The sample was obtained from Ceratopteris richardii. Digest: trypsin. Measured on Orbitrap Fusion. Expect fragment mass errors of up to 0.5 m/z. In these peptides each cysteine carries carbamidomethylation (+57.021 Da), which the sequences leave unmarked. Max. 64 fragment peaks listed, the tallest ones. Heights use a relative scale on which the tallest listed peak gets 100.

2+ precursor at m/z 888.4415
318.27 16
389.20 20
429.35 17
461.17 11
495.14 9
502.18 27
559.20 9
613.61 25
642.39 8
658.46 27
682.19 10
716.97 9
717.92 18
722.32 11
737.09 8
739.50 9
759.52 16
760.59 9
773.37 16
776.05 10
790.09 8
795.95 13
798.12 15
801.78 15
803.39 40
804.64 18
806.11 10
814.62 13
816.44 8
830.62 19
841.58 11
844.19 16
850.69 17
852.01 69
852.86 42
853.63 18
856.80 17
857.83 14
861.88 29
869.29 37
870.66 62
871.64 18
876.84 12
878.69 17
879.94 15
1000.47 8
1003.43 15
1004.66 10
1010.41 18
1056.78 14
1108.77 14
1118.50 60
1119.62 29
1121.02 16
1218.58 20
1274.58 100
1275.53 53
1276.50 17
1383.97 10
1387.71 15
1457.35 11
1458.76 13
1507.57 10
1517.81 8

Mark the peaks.
759.52	y(7)+
1003.43	y(9)+ +DE
1118.50	y(10)+ +D
1274.58	y(12)+ +GV
1387.71	y(13)+ +I
1458.76	y(14)+ +A
803.39	y(15)++ +M[+15.9949]
318.27	b(3)+ +AVM[+15.9949]
389.20	b(4)+ +A
502.18	b(5)+ +I
559.20	b(6)+ +G
658.46	b(7)+ +V
773.37	b(8)+ +D
760.59	y(7)+ isotope
1119.62	y(10)+ isotope
1275.53	y(12)+ isotope

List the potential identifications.
AVM[+15.9949]AIGVDDEPTETALK
Estimated confidence: secure, 99%

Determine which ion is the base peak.
The annotation at m/z 1274.58 is y(12)+, which stands for the last 12 residues (GVDDEPTETALK), charge 1+.

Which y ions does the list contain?
y7, y9, y10, y12, y13, y14 and y15.

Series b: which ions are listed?
b3, b4, b5, b6, b7 and b8.